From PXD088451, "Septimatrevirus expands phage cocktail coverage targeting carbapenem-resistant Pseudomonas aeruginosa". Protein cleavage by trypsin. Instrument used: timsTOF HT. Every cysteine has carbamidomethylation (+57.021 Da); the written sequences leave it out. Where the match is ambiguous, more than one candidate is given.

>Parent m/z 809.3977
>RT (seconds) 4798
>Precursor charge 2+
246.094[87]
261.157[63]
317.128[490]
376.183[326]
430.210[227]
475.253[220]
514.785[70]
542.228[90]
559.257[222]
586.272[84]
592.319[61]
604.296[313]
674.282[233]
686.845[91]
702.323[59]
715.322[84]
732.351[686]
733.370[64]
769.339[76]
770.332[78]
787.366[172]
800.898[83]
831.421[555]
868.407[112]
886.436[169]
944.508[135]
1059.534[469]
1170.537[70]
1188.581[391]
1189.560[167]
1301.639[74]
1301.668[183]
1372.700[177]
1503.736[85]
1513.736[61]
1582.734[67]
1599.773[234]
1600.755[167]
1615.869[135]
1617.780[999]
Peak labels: 261.157 y2 +NK, 376.183 y3 +D, 475.253 y4 +V, 604.296 y5 +E, 732.351 y6 +Q, 831.421 y7 +V, 944.508 y8 +L, 1059.534 y9 +D, 1188.581 y10 +E, 1301.668 y11 +L, 1372.700 y12 +A, 686.845 y12(2+), 1503.736 y13 +M, 246.094 b2 +NM, 317.128 b3 +A, 430.210 b4 +L, 559.257 b5 +E, 674.282 b6 +D, 787.366 b7 +L, 886.436 b8 +V, 715.322 y6-17, 542.228 b5-17, 770.332 b7-17, 1617.780 p
Interpretation: NMALEDLVQEVDNK
Certainty: 0.99
Modified residues: none
Formula: C67H112N18O26S
Theoretical neutral mass: 1616.7716 Da
Error: +5.7 ppm
Intensity explained: 81%
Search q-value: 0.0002
Measured neutral mass: 1616.781 Da
Order not shown by the fragments: N13-K14